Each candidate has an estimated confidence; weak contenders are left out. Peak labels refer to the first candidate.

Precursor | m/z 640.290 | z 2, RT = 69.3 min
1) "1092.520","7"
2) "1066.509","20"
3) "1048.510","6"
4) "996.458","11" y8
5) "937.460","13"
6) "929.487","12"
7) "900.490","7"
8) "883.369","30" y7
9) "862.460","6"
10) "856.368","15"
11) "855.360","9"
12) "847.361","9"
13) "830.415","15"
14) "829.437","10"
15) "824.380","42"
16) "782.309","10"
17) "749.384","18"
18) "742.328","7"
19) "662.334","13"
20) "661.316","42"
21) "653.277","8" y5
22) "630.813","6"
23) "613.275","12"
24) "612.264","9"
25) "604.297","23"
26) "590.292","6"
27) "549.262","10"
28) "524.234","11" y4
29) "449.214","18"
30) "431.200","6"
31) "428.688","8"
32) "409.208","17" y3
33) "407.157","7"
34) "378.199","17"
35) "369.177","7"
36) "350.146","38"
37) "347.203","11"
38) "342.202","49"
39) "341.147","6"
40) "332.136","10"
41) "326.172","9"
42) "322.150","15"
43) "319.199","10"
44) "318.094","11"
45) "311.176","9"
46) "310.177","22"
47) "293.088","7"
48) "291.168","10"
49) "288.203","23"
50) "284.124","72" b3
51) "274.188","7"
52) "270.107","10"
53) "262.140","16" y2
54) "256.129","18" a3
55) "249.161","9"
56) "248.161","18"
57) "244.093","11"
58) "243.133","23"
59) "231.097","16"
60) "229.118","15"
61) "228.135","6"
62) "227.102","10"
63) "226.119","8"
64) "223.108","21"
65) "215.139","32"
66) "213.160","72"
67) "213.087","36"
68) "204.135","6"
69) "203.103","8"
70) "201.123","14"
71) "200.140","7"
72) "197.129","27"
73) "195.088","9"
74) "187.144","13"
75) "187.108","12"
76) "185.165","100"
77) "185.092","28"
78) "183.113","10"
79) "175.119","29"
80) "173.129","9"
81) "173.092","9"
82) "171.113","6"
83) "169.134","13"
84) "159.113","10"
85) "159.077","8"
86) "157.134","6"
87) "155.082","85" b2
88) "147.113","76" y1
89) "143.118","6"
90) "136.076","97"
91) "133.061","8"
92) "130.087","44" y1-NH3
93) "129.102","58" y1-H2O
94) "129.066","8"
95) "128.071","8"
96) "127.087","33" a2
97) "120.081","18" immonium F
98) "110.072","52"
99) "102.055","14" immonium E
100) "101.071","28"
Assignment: [Delta:H(2)C(2)]-AGELTEEDFDK
Chance of being right: 0.85
Other contenders: another sequence or form 0.15
Modifications: an acetaldehyde adduct on the N-terminus
Monoisotopic mass: 1278.5616 Da
Share of listed intensity explained: 26%
Cleavages seen: 8 of 10
Neutral mass: 1278.565 Da
Order not shown by the fragments: A1-G2, T5-E6

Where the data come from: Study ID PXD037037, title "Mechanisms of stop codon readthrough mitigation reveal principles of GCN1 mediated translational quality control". Organisms in this study: Caenorhabditis elegans and Homo sapiens. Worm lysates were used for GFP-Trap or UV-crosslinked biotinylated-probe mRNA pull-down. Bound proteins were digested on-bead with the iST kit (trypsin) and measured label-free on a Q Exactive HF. The proteins underwent trypsin digestion. The spectra come from Q Exactive HF, and fragmentation was by HCD.